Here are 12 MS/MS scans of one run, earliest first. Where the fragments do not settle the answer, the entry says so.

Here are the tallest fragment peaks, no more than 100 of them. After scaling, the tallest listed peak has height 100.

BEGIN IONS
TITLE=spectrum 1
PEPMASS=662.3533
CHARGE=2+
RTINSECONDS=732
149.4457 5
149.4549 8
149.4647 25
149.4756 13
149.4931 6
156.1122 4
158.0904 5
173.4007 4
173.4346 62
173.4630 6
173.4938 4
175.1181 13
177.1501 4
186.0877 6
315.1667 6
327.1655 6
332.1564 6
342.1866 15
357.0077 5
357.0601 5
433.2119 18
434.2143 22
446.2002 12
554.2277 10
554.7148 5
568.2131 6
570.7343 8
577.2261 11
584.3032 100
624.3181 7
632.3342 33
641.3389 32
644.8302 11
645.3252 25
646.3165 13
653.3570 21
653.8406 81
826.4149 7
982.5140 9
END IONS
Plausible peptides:
1. GQRPQGGSRPQR (fairly high, 90%)
Precursor error: +0.4 ppm
Backbone bonds with an ion: 4 of 11
Neutral mass: 1322.692 Da
Interpreted peaks: {"653.8406": "precursor-NH3++", "342.1866": "b3", "175.1181": "y1", "982.5140": "y9", "624.3181": "b6", "186.0877": "b2", "158.0904": "a2"}

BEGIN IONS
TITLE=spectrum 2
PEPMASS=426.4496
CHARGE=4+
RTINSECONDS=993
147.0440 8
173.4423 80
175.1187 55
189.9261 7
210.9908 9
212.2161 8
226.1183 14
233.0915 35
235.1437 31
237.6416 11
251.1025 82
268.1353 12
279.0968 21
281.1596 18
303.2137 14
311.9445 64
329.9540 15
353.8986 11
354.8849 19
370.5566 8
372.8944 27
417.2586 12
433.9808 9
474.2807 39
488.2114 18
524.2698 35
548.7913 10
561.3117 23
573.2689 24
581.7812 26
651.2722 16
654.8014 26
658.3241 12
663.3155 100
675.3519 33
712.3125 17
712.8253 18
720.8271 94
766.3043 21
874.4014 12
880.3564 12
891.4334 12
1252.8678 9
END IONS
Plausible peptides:
1. VYDYDRTDNSGNKR (high, 99%)
Precursor error: -0.8 ppm
Backbone bonds with an ion: 11 of 13
Neutral mass: 1701.769 Da
Interpreted peaks: {"663.3155": "y11++", "720.8271": "y12++", "251.1025": "int YD-CO", "175.1187": "y1", "474.2807": "y4", "524.2698": "y9++", "675.3519": "y6", "235.1437": "a2", "654.8014": "y11-NH3++", "581.7812": "y10++", "573.2689": "y10-NH3++", "561.3117": "y5", "279.0968": "int YD", "488.2114": "int DRTD", "281.1596": "y5++", "712.3125": "y12-NH3++", "303.2137": "y2", "658.3241": "y6-NH3", "891.4334": "y8", "417.2586": "y3", "874.4014": "y8-NH3", "237.6416": "y4++"}

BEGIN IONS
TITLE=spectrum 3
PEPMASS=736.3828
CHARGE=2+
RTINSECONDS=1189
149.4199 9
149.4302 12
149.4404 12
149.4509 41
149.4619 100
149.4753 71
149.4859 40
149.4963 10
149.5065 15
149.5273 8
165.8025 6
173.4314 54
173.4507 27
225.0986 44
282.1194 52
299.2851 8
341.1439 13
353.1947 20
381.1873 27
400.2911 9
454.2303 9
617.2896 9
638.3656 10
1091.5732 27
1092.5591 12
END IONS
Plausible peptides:
1. SHGVPENIYKEAK (fairly high, 90%)
Precursor error: +3.0 ppm
Backbone bonds with an ion: 3 of 12
Neutral mass: 1470.751 Da
Interpreted peaks: {"282.1194": "b3", "225.0986": "b2", "1091.5732": "y9", "381.1873": "b4", "353.1947": "a4", "341.1439": "int PEN", "454.2303": "int PENI", "617.2896": "int PENIY"}

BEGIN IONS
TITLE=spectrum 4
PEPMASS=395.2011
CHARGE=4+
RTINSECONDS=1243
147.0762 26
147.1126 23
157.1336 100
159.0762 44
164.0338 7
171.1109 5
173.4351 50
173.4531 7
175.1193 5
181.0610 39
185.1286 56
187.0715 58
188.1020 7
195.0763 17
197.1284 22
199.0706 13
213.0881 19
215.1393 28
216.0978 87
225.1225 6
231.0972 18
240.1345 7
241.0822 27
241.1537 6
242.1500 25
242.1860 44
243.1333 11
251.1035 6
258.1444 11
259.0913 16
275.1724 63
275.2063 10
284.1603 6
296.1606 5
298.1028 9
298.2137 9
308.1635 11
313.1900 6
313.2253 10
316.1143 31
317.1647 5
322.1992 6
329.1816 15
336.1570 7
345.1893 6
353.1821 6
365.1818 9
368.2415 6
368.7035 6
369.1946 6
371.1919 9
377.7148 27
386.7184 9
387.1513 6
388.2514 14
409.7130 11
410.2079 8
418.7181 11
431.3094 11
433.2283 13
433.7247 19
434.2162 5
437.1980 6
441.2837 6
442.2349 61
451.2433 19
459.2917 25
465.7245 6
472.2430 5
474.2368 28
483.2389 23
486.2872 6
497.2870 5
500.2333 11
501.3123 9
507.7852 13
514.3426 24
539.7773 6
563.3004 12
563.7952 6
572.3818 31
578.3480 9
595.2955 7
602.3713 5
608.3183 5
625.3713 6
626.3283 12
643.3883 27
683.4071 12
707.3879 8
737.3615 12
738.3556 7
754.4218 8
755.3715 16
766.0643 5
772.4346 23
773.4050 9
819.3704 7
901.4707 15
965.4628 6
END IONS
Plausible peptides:
1. AIGEELEEEM[Oxidation]RKK (high, 99%)
Precursor error: -0.9 ppm
Backbone bonds with an ion: 11 of 12
Neutral mass: 1576.775 Da
Interpreted peaks: {"157.1336": "a2", "185.1286": "b2", "316.1143": "int GEE", "474.2368": "y7-H2O++", "643.3883": "y5-CH4SO", "242.1500": "b3", "514.3426": "y4-CH4SO", "483.2389": "y7++", "147.1126": "y1", "772.4346": "y6-CH4SO", "451.2433": "y7-CH4SO++", "901.4707": "y7-CH4SO", "507.7852": "y8-CH4SO++", "409.7130": "y6-H2O++", "431.3094": "y3", "500.2333": "b5", "418.7181": "y6++", "275.2063": "y2", "386.7184": "y6-CH4SO++", "298.1028": "int GEE-H2O", "371.1919": "b4", "578.3480": "y4", "410.2079": "y6-NH3++", "707.3879": "y5", "595.2955": "y9-H2O++", "345.1893": "y5-H2O++", "353.1821": "b4-H2O", "539.7773": "y8++", "965.4628": "y7", "472.2430": "a5"}

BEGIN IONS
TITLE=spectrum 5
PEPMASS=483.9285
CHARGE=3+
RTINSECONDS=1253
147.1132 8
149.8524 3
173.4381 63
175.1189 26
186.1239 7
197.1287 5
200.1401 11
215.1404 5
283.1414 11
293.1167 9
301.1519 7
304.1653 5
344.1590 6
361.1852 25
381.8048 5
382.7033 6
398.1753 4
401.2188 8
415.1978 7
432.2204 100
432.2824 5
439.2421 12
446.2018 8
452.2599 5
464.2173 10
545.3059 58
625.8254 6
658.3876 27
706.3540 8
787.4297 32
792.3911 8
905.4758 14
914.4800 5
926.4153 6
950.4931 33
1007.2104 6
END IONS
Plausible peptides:
1. AKDGKYELIAGER (high, 99%)
Precursor error: +0.9 ppm
Backbone bonds with an ion: 9 of 12
Neutral mass: 1448.764 Da
Interpreted peaks: {"432.2204": "y4", "545.3059": "y5", "950.4931": "y8", "787.4297": "y7", "658.3876": "y6", "175.1189": "y1", "361.1852": "y3", "905.4758": "b8", "200.1401": "b2", "464.2173": "int DGKY", "293.1167": "int YE", "792.3911": "b7", "186.1239": "int GK", "415.1978": "y4-NH3", "301.1519": "int KDG", "344.1590": "y3-NH3", "625.8254": "y11++", "304.1653": "y2"}

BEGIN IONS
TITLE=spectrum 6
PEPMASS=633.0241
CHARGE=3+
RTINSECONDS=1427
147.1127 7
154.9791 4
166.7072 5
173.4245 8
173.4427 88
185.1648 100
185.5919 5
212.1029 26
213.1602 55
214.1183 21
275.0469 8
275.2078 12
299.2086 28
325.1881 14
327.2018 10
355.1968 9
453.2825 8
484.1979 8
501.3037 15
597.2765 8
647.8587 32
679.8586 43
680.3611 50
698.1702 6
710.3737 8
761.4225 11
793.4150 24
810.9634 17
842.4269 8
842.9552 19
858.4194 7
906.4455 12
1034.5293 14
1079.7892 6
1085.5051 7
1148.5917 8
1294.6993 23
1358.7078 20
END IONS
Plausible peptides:
1. IVVGGIPNIKGNSM[Oxidation]PEKK (fairly high, 90%)
Precursor error: +0.1 ppm
Backbone bonds with an ion: 7 of 17
Neutral mass: 1896.050 Da
Interpreted peaks: {"185.1648": "a2", "213.1602": "b2", "680.3611": "y12++ isotope", "679.8586": "y12++", "647.8587": "y12-CH4SO++", "299.2086": "int IKG", "212.1029": "int PN", "793.4150": "y15++", "214.1183": "int VGG", "1358.7078": "y12", "842.9552": "y16++", "501.3037": "y4", "1034.5293": "y9", "325.1881": "int IPN", "275.2078": "y2", "761.4225": "y15-CH4SO++", "327.2018": "int VGGI", "355.1968": "int PEK", "453.2825": "int PNIK", "147.1127": "y1"}

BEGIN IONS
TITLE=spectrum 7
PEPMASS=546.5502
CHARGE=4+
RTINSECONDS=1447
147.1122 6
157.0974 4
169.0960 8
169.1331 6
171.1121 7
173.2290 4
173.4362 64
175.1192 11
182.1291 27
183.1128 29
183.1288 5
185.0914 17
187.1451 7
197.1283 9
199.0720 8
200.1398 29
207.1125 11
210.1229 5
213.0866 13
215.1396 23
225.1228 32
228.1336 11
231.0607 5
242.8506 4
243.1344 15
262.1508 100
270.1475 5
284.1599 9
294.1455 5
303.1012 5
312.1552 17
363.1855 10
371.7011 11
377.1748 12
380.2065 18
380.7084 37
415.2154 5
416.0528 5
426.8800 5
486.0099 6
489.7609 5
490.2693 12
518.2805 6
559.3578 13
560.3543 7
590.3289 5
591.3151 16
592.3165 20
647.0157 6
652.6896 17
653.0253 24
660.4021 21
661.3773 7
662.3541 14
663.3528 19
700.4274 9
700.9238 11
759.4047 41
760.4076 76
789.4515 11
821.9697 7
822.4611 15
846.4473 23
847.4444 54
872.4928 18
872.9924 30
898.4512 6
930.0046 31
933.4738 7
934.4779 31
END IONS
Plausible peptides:
1. QVPDTNEVRINKETGTLIR (high, 99%)
Precursor error: +0.5 ppm
Backbone bonds with an ion: 9 of 18
Neutral mass: 2182.172 Da
Interpreted peaks: {"930.0046": "y16++", "872.9924": "y15++ isotope", "200.1398": "a2", "653.0253": "y17+++ isotope", "660.4021": "y6", "872.4928": "y15++", "652.6896": "y17+++", "559.3578": "y5", "700.9238": "y12++ isotope", "175.1192": "y1", "228.1336": "b2", "789.4515": "y7", "700.4274": "y12++", "821.9697": "y14++", "210.1229": "b2-H2O"}

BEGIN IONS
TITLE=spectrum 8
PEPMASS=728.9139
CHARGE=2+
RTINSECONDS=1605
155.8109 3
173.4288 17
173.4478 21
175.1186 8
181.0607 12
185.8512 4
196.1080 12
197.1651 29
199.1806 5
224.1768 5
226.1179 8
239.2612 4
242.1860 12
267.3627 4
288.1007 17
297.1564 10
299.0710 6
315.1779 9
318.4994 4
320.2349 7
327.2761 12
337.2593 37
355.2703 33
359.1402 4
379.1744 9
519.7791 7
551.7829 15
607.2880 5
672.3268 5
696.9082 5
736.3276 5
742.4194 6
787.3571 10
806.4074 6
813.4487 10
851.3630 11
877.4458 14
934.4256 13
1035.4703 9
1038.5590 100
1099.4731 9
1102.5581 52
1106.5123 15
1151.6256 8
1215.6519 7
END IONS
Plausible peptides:
1. KLIPQAIELM[Oxidation]ER (fairly high, 90%)
Precursor error: +0.9 ppm
Backbone bonds with an ion: 5 of 11
Neutral mass: 1455.813 Da
Interpreted peaks: {"1038.5590": "y9-CH4SO", "1102.5581": "y9", "337.2593": "b3-H2O", "355.2703": "b3", "551.7829": "y9++", "877.4458": "y7", "327.2761": "a3", "242.1860": "b2", "297.1564": "int PQA", "813.4487": "y7-CH4SO", "175.1186": "y1", "1215.6519": "y10", "519.7791": "y9-CH4SO++", "806.4074": "y6", "224.1768": "b2-H2O"}

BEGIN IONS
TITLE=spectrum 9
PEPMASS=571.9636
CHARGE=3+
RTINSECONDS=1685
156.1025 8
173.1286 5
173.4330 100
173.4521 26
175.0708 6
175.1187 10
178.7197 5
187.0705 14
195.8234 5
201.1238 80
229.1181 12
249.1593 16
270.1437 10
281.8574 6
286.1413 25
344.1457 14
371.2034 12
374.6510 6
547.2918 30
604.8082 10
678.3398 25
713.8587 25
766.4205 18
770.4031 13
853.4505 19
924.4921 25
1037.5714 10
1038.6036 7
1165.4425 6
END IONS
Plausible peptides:
1. DIDAVYIASPNALHSK (fairly high, 90%)
Precursor error: -2.6 ppm
Backbone bonds with an ion: 7 of 15
Neutral mass: 1712.869 Da
Interpreted peaks: {"201.1238": "a2", "286.1413": "int DAV", "924.4921": "y9", "853.4505": "y8", "766.4205": "y7", "344.1457": "b3", "371.2034": "y3", "229.1181": "b2", "1037.5714": "y10"}

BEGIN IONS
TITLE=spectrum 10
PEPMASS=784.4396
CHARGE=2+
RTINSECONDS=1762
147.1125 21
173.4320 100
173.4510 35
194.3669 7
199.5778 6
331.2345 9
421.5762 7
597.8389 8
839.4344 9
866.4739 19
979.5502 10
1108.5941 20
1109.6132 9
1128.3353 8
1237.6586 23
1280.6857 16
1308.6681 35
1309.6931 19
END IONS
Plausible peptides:
1. AVVPRVDEIEEAIK (fairly high, 90%)
Precursor error: +1.9 ppm
Backbone bonds with an ion: 6 of 13
Neutral mass: 1566.865 Da
Interpreted peaks: {"1308.6681": "b12", "1237.6586": "b11", "147.1125": "y1", "1108.5941": "b10", "866.4739": "b8", "1280.6857": "y11-H2O", "979.5502": "b9", "331.2345": "y3"}

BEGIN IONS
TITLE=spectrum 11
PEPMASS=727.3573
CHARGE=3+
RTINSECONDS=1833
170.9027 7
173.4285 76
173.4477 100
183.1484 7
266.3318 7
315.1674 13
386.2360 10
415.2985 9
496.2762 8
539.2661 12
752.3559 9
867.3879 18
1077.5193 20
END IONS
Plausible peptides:
1. VSNLVLM[Oxidation]GSGEPLDNFENTK (low, 60%)
2. none of these (low, 40%)
Neutral mass: 2179.050 Da
Interpreted peaks: {"1077.5193": "y9", "867.3879": "y7", "315.1674": "int SNL", "539.2661": "y9++", "752.3559": "y6", "496.2762": "b5-NH3"}

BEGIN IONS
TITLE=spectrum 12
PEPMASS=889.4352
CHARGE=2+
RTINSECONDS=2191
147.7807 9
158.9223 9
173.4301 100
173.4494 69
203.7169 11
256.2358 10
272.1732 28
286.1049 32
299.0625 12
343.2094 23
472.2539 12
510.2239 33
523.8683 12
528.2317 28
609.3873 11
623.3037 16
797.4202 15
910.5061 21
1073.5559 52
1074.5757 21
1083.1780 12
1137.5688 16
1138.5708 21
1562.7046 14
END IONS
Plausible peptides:
1. [Gln->pyro-Glu]-QLTDSIYLM[Oxidation]EIEAPR (fairly high, 90%)
Precursor error: -2.6 ppm
Backbone bonds with an ion: 5 of 14
Neutral mass: 1776.856 Da
Interpreted peaks: {"510.2239": "b5-H2O", "272.1732": "y2", "528.2317": "b5", "343.2094": "y3", "1138.5708": "y9 isotope", "910.5061": "y8-CH4SO", "1137.5688": "y9", "623.3037": "b6-H2O", "797.4202": "y7-CH4SO", "472.2539": "y4"}

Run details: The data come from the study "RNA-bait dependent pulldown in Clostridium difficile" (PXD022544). Sampled organism(s): Clostridioides difficile 630. RNA-binding proteins of Clostridium difficile strain 630 were captured from cell lysate with biotinylated bait RNAs on streptavidin beads and identified by mass spectrometry. Sample conditions: strain: 630; material: cell lysate; extract: RNA-bait pull-down eluate (streptavidin beads). Proteins were cut into peptides with trypsin. The instrument in this experiment was Orbitrap Fusion; ions were fragmented by HCD.